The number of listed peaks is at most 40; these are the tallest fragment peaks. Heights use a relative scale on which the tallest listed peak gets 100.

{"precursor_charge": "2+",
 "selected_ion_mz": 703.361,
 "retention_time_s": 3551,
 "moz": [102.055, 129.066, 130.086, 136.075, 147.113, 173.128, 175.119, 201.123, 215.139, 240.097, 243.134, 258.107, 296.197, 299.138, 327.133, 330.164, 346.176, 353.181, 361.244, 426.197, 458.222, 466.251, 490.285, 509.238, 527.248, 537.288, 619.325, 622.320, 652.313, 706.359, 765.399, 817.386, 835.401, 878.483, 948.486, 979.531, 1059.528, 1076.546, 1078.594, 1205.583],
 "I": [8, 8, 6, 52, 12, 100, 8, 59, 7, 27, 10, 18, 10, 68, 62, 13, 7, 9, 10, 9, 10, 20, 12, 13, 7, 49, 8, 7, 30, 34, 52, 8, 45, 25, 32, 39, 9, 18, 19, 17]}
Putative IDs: {"SLEQLESEETLK": "90%"}
Theoretical neutral mass: 1404.6984 Da; Intensity explained: 47%; Cleavages seen: 9 of 11; From protein: General transcription and DNA repair factor IIH helicase subunit XPD (ERCC2, P18074); Species: Homo sapiens; Precursor neutral mass: 1404.707 Da; Order not shown by the fragments: S1-L2, T10-L11
Identified fragments: 173.13 [a2]; 201.12 [b2]; 835.40 [y7]; 706.36 [y6]; 948.49 [y8]; 240.10 [internal-EQ-H2O]; 258.11 [internal-EQ]; 1076.55 [y9]; 1205.58 [y10]; 330.16 [b3]; 490.29 [y4]; 147.11 [y1]; 361.24 [y3]; 458.22 [b4]; 243.13 [internal-LE]; 102.06 [imm E]; 619.33 [y5]; 817.39 [y7-H2O]; 215.14 [internal-TL]; 130.09 [y1-NH3]

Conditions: The sample comes from Homo sapiens. Conditions of this sample: strain: K562; treatment: none (nuclear proteome); extract: nuclear extract, FASP digest; method: label-free, SAX fractionation; fraction: SAX pH 4. Fragmentation by HCD.